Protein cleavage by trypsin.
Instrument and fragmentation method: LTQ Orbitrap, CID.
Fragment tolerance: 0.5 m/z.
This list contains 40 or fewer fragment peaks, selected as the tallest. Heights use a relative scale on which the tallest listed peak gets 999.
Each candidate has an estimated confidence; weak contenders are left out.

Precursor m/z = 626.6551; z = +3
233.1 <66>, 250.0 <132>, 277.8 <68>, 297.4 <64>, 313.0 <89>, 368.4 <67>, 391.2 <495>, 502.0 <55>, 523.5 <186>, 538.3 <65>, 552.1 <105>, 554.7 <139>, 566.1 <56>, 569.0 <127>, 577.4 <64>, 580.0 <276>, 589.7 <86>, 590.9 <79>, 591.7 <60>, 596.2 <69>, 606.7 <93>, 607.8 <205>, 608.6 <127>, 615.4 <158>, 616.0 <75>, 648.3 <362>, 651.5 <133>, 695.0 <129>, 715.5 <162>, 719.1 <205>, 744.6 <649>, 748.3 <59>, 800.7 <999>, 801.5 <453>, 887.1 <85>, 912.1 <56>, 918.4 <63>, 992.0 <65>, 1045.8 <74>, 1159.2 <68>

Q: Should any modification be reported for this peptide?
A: The answer is no.

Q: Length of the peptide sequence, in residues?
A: 17 residues long.

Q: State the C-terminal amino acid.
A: K (lysine).

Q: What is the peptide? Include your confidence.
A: NYLVELGEKLAAEDEGK
ID confidence: high

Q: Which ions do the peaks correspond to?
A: a2 250.0, b3 391.2, y5 577.4, b11-18^2 606.7, b11^2 616.0, y6 648.3, b12^2 651.5, y13^2 695.0, y7 719.1, y14^2 744.6, y15^2 800.7, b8 918.4

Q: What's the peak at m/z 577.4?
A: The ion at m/z 577.4 is y5, corresponding to the last 5 residues (EDEGK), charge 1+.

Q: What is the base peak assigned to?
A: mz=800.7; ion=y15^2; description=the last 15 residues (LVELGEKLAAEDEGK), charge 2+